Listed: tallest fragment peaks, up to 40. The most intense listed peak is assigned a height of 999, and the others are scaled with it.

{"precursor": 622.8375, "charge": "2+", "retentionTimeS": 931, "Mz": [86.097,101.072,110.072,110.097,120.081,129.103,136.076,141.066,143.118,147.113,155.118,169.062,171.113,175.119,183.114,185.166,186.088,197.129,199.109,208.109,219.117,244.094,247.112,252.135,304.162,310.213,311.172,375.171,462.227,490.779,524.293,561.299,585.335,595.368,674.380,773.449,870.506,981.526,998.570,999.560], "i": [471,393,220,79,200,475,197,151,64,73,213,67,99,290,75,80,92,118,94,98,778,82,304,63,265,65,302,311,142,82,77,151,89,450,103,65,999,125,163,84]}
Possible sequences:
1. M[+15.9949]VQPVIVGTER 99%
Molecular formula: C53H93N15O17S; Cleavages seen: 8 of 10; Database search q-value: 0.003; Taxon: Nitrospira moscoviensis; Precursor neutral mass: 1243.660 Da; Residues the ladder does not order: M1-V2, G8-T9
Marked peaks:
y1: 175.119
y2: 304.162
y4: 462.227
y5: 561.299
y6: 674.380
y7: 773.449
y8: 870.506
y9: 998.570
b2: 247.112
b3: 375.171
y9-H2O++: 490.779
b2-CH4SO: 183.114
b3-CH4SO: 311.172
a2: 219.117
PV internal: 197.129
PVI internal: 310.213
immonium L/I: 86.097
immonium Q: 101.072

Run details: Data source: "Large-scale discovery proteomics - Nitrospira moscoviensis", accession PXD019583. The biological source of the sample is Nitrospira moscoviensis. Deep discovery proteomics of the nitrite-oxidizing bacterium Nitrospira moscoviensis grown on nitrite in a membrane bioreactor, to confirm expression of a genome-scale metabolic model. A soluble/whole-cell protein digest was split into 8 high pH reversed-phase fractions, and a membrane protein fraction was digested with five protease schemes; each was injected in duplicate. Conditions of this sample: strain: M-1; genome: NZ_CP011801.1; material: cells; medium: NOB mineral salts medium with nitrite; setting: membrane bioreactor, steady state; extract: membrane protein fraction (DDM solubilised). Proteins were proteolysed with trypsin. Mass spectrometer: Q Exactive.